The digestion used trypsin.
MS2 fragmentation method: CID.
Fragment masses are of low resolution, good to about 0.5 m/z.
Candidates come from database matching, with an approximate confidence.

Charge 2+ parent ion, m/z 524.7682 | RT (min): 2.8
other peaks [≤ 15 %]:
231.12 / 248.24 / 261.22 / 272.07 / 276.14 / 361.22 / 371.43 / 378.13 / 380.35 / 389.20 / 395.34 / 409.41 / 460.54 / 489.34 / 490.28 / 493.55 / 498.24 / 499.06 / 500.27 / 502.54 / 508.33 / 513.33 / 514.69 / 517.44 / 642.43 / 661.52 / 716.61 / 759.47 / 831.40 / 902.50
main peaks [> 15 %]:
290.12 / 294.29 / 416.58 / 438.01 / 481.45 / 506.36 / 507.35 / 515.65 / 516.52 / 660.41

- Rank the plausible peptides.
  SSDVEAAKNK, probability 99%

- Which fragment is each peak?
  261.22 is y2, 272.07 is b3-H2O, 290.12 is b3, 361.22 is a4, 380.35 is y7++, 389.20 is b4 or y3, 438.01 is y8++, 481.45 is y9++, 513.33 is y5-H2O, 515.65 is prec-H2O++, 660.41 is y6, 661.52 is y6 M+1, 759.47 is y7, 902.50 is b9

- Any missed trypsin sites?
  1, after K8.

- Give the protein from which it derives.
  Cytochrome b-c1 complex subunit 2, mitochondrial (A0A8W8MH45), residues 406 to 415; the same sequence is also encoded elsewhere (other genes: 4).

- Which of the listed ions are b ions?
  b3 and b9.